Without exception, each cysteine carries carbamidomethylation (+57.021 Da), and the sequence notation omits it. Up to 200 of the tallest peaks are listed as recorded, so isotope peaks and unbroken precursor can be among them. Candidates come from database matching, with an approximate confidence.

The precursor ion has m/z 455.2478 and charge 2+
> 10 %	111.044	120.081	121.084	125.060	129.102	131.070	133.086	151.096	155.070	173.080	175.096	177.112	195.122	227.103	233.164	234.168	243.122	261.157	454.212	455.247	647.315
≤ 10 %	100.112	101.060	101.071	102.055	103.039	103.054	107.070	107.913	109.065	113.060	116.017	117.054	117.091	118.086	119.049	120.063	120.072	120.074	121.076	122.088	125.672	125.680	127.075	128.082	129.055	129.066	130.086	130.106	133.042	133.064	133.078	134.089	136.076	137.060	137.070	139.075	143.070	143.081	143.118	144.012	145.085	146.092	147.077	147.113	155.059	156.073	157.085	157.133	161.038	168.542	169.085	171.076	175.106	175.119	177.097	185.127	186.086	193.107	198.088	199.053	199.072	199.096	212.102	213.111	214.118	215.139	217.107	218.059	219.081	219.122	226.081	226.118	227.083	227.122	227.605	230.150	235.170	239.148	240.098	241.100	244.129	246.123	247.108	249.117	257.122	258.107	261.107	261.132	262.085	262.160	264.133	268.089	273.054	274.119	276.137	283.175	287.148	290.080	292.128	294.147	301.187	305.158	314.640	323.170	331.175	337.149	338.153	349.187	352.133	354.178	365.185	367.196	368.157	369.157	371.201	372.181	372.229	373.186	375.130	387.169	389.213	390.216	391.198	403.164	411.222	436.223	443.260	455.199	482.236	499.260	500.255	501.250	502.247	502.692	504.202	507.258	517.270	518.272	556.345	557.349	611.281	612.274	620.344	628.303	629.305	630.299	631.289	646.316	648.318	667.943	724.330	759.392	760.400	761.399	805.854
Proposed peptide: no reliable match
Neutral mass: 908.481 Da

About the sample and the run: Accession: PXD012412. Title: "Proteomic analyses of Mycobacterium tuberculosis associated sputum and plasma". Species listed for the study: Mycobacterium tuberculosis and Homo sapiens. Peptides were produced with trypsin as the protease. Fragmentation by HCD; spectra measured on Q Exactive.